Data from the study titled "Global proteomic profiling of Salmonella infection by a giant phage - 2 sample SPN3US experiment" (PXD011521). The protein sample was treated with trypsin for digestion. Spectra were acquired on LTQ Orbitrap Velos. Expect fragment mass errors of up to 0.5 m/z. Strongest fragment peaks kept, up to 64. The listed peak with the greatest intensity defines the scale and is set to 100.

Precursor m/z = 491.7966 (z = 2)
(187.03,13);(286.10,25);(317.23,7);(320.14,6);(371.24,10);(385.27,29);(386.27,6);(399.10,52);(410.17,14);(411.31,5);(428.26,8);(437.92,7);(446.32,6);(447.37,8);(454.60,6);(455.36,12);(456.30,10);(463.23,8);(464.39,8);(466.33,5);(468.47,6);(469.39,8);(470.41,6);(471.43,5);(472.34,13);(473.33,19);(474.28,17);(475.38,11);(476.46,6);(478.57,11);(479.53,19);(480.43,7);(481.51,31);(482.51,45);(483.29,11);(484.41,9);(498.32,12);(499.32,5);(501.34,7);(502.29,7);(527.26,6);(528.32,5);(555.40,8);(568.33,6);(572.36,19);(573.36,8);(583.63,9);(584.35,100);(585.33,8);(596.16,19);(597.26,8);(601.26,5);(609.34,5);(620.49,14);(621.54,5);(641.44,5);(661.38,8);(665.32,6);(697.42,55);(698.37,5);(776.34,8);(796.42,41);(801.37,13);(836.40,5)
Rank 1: GQ(+0.98)VLPIGGLK
Confidence: 0.98
Mass error: -7.4 ppm | Intensity explained: 44% | Bond coverage: 7 of 9 | Order not fixed by the main ion series: P5-I6, G8-L9
Fragment annotation:
* 187.03 = b2
* 286.10 = b3
* 317.23 = y3
* 371.24 = a4
* 399.10 = b4
* 463.23 = y9++
* 482.51 = precursor-H2O++
* 584.35 = y6
* 585.33 = y6 M+1
* 609.34 = b6
* 697.42 = y7
* 698.37 = y7 M+1
* 796.42 = y8
* 836.40 = b9